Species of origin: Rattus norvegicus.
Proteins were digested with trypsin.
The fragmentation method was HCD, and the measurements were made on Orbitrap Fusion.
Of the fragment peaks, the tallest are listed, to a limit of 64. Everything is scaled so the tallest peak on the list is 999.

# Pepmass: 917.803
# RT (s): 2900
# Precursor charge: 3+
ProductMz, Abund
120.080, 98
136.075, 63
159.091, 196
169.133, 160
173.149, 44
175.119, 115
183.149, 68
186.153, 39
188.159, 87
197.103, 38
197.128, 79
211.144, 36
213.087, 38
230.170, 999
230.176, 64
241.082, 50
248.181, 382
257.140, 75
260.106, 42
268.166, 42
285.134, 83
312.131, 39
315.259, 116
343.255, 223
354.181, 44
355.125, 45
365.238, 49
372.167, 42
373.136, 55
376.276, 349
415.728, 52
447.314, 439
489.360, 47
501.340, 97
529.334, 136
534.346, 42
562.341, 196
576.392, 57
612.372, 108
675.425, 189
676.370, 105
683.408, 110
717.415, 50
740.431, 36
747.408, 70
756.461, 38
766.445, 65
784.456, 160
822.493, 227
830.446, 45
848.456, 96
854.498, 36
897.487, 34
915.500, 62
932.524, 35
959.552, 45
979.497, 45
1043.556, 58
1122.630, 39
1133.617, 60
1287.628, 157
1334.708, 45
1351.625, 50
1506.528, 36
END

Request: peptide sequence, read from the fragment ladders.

The precursor at m/z 917.803 with charge 3+ has a neutral mass of 2750.387 Da.

y ladder (C-terminus first), start = water + proton (19.018):
y1 376.276: +357.258 = K(+229.16)
y2 447.314: +71.038 = A
y3 562.341: +115.027 = D
y4 675.425: +113.084 = L/I
y5 822.493: +147.068 = F
y6 959.552: +137.059 = H
y8 1133.617: +174.065 = perhaps S + S
Remainder from the last y ion to MH+: 1617.78 = a gap, left open

Start at 1.007 (a proton) and follow the b series from the N-terminus:
b1 343.255: +342.248 = L/I with the terminal +229.16
b2 529.334: +186.079 = W
b3 676.370: +147.036 = M(+15.99)
b4 747.408: +71.038 = A
b5 848.456: +101.048 = T
b6 979.497: +131.041 = M
b? 1351.625: +372.128 = a gap, left open

Joining the ladders at b 1351.625 and y 1133.617: 267.16 = a gap, left open

Partial sequence: [TMT6plex]-LWM[Oxidation]ATM[372.128 Da][267.16 Da][174.065 Da]HFLDAK[TMT6plex]. Leu and Ile weigh the same, so both are written L.

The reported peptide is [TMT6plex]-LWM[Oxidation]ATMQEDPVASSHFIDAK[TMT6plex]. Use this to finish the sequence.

The gap of 372.128 is QED, calculated 372.128.
The gap of 267.16 is PVA, calculated 267.158.
The gap of 174.065 is SS, calculated 174.064.
The whole peptide comes to 2750.381 Da, against 2750.387 measured.

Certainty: 0.99
Peak labels:
230.170: tag ion
447.314: y2
376.276: y1
822.493: y5
343.255: b1
562.341: y3
159.091: Imm-W
675.425: y4
784.456: b5-CH4SO
169.133: int. PV-CO
1287.628: b9-CH4SO
529.334: b2
315.259: a1
683.408: b4-CH4SO
612.372: b3-CH4SO
676.370: b3
120.080: Imm-F
501.340: a2
848.456: b5
285.134: int. HF
197.128: int. PV
257.140: int. HF-CO
747.408: b4
915.500: b6-CH4SO
1133.617: y8
1043.556: b7-CH4SO
373.136: int. QED
1351.625: b9
355.125: int. QED-H2O
979.497: b6
830.446: b5-H2O
959.552: y6
372.167: int. SHF
260.106: int. MQ
268.166: int. PVA
312.131: int. SSH
213.087: int. DP